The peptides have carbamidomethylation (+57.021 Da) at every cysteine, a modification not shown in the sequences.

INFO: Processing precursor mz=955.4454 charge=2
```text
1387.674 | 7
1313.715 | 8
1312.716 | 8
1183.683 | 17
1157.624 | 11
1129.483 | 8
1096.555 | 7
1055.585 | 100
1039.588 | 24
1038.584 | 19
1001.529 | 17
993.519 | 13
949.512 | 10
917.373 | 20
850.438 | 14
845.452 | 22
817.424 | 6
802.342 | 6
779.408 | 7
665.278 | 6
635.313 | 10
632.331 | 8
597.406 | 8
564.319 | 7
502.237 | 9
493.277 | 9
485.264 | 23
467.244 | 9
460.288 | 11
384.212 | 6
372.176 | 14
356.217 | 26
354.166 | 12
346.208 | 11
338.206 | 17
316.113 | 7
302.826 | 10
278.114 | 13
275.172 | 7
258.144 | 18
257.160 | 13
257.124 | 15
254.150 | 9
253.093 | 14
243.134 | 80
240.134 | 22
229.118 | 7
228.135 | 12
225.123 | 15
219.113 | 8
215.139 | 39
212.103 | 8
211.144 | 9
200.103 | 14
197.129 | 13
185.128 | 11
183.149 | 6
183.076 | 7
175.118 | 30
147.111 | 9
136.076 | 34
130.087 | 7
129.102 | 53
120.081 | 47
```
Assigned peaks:
147.11 → y1+ +K
275.17 → y2+ +Q
346.21 → y3+ +A
493.28 → y4+ +F
564.32 → y5+ +A
993.52 → y9+
225.12 → b2+ +[Gln->pyro-Glu]-QL
502.24 → b4+ +YN
802.34 → b6+ +YH
917.37 → b7+ +D
129.10 → y1-H2O+
130.09 → y1-NH3+
257.16 → y2-H2O+
258.14 → y2-NH3+
665.28 → b11-NH3++
197.13 → a2+
120.08 → imm(F)
136.08 → imm(Y)
Top candidate: [Gln->pyro-Glu]-QLYNYHDPNFAAFAQK
Confidence: 99%
PTMs: cyclisation to pyroglutamate on the N-terminus
Elemental formula: C90H120N22O25
Calculated monoisotopic mass: 1908.8795 Da
Error: -1.7 ppm
Matched intensity: 29%
Cleavages seen: 9 of 15
Protein: Lipoprotein (PMI2670, B4EY38)
Precursor neutral mass: 1908.876 Da
Looks chimeric with: ELLELEKPLPLPAYER, 2+, precursor 955.53. Ions: y1+ 175.12, b2+ 243.13, b3+ 356.22, b4+ 485.26, y5+ 635.31, y7+ 845.45, y9+ 1055.59, y10+ 1183.68, y11+ 1312.72

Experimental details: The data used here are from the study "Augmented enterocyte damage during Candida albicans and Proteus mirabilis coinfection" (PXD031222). Species listed for the study: Candida albicans and Proteus mirabilis HI4320. The peptides come from proteins digested with trypsin. What were the spectra measured on? Q Exactive HF.